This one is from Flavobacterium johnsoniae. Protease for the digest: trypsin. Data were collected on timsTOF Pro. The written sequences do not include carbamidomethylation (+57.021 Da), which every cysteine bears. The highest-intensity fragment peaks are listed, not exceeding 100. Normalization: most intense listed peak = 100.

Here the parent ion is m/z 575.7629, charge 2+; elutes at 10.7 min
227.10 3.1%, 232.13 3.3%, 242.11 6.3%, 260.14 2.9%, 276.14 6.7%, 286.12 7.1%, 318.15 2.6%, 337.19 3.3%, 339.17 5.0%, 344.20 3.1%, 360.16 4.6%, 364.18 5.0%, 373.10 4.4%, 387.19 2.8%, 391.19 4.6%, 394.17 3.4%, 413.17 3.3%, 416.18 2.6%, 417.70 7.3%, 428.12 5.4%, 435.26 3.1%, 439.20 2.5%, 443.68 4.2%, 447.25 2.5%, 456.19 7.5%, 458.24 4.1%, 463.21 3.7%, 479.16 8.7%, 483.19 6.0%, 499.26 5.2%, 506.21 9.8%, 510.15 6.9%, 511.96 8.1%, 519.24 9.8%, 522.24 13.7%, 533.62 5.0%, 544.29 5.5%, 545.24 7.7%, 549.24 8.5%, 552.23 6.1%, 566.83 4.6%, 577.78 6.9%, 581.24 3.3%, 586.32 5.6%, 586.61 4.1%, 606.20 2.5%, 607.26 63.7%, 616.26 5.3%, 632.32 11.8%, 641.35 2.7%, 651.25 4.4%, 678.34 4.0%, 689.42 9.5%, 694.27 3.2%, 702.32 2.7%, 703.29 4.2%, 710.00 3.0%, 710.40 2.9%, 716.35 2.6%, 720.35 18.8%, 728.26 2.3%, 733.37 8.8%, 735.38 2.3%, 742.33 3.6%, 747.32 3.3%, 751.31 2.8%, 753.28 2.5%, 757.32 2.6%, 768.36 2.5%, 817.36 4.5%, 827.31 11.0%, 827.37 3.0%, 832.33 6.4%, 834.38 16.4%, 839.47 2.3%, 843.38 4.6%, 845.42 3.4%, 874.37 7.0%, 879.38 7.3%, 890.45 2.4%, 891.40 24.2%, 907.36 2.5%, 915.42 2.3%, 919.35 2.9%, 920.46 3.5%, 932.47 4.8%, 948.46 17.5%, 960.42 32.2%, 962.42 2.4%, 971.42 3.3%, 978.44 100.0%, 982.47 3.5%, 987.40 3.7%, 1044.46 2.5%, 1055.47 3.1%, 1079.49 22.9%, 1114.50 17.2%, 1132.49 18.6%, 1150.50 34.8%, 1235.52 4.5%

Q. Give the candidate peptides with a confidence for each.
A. {"ATSGNLTDDEK": "high"}

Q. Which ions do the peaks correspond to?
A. a3 (232.13); b3-H2O (242.11); b5-H2O (413.17); y7++ (417.70); y4 (506.21); y5 (607.26); y6-H2O (702.32); y6 (720.35); b8-H2O (742.33); y7-NH3 (817.36); y7 (834.38); y8-NH3 (874.37); y8 (891.40); y9-H2O (960.42); y9 (978.44); b10-NH3 (987.40); y10 (1079.49)

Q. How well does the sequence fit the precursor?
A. m/z (calc) = 575.7648; error = -3.2 ppm.

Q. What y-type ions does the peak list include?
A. y4, y5, y6, y7, y8, y9 and y10.